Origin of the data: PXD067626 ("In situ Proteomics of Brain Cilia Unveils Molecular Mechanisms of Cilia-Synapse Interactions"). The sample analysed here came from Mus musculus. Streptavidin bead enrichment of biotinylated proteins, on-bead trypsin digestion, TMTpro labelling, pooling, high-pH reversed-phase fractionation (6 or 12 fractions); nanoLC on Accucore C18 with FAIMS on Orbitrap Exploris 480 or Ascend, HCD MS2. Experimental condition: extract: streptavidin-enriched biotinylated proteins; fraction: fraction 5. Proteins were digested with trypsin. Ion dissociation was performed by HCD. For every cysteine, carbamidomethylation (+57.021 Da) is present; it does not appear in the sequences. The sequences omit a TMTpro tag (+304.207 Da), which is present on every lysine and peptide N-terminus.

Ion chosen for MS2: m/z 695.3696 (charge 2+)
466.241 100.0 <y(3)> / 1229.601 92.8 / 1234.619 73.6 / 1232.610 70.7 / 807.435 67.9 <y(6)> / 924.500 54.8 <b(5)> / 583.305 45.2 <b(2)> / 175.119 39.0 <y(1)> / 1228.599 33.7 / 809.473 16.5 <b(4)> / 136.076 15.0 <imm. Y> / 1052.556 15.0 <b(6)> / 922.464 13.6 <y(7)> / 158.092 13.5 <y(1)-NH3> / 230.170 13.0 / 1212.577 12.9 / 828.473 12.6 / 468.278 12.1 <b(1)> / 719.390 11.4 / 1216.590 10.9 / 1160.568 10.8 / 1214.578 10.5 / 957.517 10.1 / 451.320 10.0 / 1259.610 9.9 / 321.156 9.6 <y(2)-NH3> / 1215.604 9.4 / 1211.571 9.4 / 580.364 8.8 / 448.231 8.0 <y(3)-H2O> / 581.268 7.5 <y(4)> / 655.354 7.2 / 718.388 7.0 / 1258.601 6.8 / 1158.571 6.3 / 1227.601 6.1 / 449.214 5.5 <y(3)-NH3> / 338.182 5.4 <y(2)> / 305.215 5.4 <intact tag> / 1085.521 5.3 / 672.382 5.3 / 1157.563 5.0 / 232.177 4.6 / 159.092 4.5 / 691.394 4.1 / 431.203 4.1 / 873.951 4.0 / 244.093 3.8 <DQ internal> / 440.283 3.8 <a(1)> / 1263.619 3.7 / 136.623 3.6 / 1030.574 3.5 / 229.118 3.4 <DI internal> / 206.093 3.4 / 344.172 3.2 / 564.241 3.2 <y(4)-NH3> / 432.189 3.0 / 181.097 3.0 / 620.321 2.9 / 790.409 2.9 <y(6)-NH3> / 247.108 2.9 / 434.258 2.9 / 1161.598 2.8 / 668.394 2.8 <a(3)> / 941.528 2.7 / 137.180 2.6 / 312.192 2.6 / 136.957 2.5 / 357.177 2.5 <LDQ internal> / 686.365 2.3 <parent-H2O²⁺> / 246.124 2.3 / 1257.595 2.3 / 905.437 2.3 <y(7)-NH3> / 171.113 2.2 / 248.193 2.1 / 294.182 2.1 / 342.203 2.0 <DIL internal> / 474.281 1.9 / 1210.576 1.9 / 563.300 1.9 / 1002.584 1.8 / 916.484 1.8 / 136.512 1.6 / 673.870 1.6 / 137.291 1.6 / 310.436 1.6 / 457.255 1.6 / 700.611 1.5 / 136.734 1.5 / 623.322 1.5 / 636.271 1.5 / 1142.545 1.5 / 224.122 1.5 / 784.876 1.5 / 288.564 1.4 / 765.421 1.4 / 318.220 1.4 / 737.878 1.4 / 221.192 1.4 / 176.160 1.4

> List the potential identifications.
{"YDILDQYR": "99%"}

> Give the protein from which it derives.
Glutathione S-transferase Mu 3 (Gstm3, P19639), residues 161 to 168 (other genes whose proteins hold it: 1).

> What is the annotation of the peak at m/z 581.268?
The m/z 581.268 peak is y(4), meaning the last 4 residues (DQYR), charge 1+.

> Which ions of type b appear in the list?
b1, b2, b4, b5 and b6.

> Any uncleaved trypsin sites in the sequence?
There are none.